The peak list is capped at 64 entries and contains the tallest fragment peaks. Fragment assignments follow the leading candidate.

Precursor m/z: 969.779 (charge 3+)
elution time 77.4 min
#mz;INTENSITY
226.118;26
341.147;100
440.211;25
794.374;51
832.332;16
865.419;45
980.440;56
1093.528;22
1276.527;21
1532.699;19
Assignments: 226.12 int. PQ; 341.15 int. PQD; 440.21 int. VPQD; 794.37 y7; 832.33 b7; 865.42 y8; 980.44 y9; 1093.53 y10; 1276.53 b11
ID: YNGM(ox)NHVESVEVPQDVLDAGYAEQAR 60%
Observed mass: 2906.315 Da

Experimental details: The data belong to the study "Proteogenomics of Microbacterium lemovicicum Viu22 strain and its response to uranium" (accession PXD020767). The sample comes from Microbacterium sp. LEw-1055. Recorded for this sample: strain: Viu22. Digested with trypsin. Recorded on Q Exactive HF.